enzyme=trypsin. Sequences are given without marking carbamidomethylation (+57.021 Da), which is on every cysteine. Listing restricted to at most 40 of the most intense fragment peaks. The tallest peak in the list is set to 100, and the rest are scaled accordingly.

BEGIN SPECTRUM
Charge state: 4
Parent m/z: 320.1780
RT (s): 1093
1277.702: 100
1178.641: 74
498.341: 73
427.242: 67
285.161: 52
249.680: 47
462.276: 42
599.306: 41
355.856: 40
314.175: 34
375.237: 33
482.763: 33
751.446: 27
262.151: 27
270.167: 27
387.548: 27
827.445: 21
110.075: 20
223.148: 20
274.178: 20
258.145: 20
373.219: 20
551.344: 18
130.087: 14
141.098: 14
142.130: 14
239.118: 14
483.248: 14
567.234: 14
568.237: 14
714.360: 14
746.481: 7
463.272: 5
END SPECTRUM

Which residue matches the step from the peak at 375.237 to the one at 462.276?
The step is 87.039; serine (S) has residue mass 87.032 and matches it.

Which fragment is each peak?
y2+ at 262.151, y3+ at 375.237, y4+ at 462.276, y6+ at 714.360, y7+ at 827.445, y8++ at 482.763, y9+++ at 355.856, y10+ at 1178.641, prec+ at 1277.702, immonium H at 110.075, y4+ isotope at 463.272

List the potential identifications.
VLTHIDHSLSR
How sure: confident, 99%
Lower-ranked matches: n/a

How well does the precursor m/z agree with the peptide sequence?
m/z calculated: 320.1795. Resulting error: -4.6 ppm.

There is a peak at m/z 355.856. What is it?
The ion y9+++ accounts for m/z 355.856: the last 9 residues (THIDHSLSR), charge 3+.

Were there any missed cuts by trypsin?
There are none.

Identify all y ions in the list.
y2, y3, y4, y6, y7, y8, y9 and y10.